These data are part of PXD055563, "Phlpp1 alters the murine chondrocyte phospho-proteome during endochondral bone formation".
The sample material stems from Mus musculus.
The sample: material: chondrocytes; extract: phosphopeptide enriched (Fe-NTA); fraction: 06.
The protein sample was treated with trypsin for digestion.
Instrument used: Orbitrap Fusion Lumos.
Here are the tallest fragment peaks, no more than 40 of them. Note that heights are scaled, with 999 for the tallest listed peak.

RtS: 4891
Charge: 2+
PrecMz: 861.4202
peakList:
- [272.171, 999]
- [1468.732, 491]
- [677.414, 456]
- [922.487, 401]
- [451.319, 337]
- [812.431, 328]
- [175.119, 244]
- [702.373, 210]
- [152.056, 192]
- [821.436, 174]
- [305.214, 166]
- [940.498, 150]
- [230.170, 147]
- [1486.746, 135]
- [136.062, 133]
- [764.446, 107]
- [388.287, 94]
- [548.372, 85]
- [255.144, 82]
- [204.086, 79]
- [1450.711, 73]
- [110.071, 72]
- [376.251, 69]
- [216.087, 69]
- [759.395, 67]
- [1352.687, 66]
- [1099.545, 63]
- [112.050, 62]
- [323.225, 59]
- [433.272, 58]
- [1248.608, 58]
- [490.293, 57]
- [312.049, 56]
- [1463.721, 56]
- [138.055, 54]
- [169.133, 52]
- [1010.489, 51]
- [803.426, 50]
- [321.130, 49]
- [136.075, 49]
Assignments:
175.119,y1
272.171,y2
376.251,b1
433.272,b2
490.293,b3
702.373,b5
759.395,b6
1099.545,b9
255.144,y2-NH3
922.487,y9-H3PO4
1248.608,y13-H3PO4
1352.687,b12-H3PO4
812.431,p-H3PO4(2+)
305.214,tag ion
Candidates:
1. [TMTpro]-AGGPDGPWGIGT[Phospho]PR (almost certain, 99%)
Mass error: -0.0 ppm; Intensity explained: 46%; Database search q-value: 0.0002; Protein's organism: Mus musculus